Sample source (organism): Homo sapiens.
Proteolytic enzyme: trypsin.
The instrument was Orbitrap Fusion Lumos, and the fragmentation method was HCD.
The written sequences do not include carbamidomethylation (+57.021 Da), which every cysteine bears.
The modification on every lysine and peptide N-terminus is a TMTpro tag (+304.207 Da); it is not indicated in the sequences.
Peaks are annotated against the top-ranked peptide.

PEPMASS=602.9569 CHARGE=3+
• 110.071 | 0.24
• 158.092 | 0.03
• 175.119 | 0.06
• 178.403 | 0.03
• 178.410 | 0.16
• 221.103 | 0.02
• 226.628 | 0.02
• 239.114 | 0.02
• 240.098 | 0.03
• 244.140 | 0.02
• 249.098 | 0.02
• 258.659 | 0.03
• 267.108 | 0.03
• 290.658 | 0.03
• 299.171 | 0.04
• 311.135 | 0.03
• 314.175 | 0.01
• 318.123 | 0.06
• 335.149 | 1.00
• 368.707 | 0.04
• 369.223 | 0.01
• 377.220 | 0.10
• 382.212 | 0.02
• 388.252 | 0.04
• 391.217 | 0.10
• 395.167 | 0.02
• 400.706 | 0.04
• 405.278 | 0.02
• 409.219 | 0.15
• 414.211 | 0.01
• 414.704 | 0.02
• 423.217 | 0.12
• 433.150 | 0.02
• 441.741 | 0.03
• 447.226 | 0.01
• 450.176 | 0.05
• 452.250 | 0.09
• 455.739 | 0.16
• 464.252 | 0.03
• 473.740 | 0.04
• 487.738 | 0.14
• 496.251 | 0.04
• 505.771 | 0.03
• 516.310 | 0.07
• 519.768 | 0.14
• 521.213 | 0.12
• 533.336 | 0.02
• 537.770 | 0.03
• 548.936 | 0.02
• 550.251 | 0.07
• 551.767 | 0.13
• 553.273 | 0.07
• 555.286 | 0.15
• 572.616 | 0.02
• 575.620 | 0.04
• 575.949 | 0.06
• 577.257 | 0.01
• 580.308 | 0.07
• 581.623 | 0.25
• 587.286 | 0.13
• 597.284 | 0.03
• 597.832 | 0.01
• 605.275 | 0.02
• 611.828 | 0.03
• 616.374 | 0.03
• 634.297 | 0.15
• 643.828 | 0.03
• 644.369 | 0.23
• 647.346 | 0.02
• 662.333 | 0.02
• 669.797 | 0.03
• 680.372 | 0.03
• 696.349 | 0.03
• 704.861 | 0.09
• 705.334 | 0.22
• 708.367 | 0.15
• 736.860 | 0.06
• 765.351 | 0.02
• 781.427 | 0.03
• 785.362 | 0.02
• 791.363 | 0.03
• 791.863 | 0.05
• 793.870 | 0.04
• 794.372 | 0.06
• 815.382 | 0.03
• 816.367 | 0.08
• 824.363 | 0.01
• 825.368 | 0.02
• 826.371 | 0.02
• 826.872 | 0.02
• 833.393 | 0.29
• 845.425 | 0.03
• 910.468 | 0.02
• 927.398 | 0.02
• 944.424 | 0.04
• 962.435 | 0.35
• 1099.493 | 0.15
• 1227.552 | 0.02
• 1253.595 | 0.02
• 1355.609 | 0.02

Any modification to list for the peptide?
Yes. On the peptide: oxidation on M1.

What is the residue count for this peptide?
It contains 12 residues.

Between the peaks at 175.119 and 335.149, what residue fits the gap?
With a residue mass of 160.031, cysteine (C) with carbamidomethylation matches the gap of 160.030.

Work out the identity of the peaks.
175.119 [y1] | 335.149 [y2] | 450.176 [y3] | 521.213 [y4] | 634.297 [y5] | 705.334 [y6] | 833.393 [y7] | 962.435 [y8] | 1099.493 [y9] | 550.251 [y9++] | 1227.552 [y10] | 1355.609 [y11] | 452.250 [b1] | 580.308 [b2] | 708.367 [b3] | 845.425 [b4] | 423.217 [b4++] | 487.738 [b5++] | 551.767 [b6++] | 587.286 [b7++] | 643.828 [b8++] | 736.860 [b10++] | 158.092 [y1-NH3] | 318.123 [y2-NH3] | 433.150 [y3-NH3] | 815.382 [y7-H2O] | 816.367 [y7-NH3] | 944.424 [y8-H2O] | 605.275 [y10-H2O++] | 669.797 [y11-NH3++] | 516.310 [b2-CH4SO] | 644.369 [b3-CH4SO] | 781.427 [b4-CH4SO] | 414.211 [b4-H2O++] | 414.704 [b4-NH3++] | 910.468 [b5-CH4SO] | 680.372 [a3] | 581.623 [p-CH4SO+++] | 597.284 [p-NH3+++] | 239.114 [internal HE-CO] | 249.098 [internal HE-H2O] | 267.108 [internal HE] | 395.167 [internal QHE] | 110.071 [Imm-H]

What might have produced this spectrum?
M(ox)QQHEQALADCR (high)

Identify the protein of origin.
E3 ubiquitin-protein ligase CHIP (STUB1, Q9UNE7), residues 73 to 84.

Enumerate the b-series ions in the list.
b1, b2, b3, b4, b5, b6, b7, b8 and b10.

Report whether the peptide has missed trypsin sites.
It has none.